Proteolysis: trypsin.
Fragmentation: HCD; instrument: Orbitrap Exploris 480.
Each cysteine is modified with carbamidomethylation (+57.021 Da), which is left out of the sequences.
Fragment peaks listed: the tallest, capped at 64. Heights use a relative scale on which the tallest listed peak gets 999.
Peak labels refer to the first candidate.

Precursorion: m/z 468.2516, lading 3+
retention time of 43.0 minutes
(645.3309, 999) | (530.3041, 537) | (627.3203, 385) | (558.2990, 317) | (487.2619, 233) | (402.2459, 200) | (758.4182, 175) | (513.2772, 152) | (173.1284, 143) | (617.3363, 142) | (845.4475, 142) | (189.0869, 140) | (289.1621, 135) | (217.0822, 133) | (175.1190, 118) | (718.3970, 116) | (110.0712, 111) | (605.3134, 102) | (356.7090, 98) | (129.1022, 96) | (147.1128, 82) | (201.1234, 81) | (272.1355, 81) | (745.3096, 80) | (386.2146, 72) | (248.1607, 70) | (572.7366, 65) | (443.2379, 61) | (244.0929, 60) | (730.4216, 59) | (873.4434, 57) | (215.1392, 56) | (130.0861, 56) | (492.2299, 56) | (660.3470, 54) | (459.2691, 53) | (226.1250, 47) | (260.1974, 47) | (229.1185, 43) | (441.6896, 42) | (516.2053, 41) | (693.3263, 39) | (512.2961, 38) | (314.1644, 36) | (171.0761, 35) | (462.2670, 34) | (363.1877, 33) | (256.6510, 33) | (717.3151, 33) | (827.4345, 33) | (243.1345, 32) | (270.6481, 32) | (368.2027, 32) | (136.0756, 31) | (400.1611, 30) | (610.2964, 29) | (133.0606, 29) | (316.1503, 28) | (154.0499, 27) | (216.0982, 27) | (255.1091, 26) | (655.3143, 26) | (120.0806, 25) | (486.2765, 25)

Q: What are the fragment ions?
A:
175.1190,y1
289.1621,y2
402.2459,y3
530.3041,y4
845.4475,y7
386.2146,b4
487.2619,b5
558.2990,b6
645.3309,b7
758.4182,b8
873.4434,b9
272.1355,y2-NH3
512.2961,y4-H2O
513.2772,y4-NH3
827.4345,y7-H2O
368.2027,b4-H2O
270.6481,b6-H2O(2+)
627.3203,b7-H2O
314.1644,b7-H2O(2+)
459.2691,a5
617.3363,a7
730.4216,a8
173.1284,int. SL-CO
201.1234,int. SL
216.0982,int. DQ-CO
229.1185,int. LD
244.0929,int. DQ
316.1503,int. SLD

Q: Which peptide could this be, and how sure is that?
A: RAGTTASLDQLNR (confidence 0.99)

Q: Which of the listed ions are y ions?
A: y1, y2, y3, y4 and y7.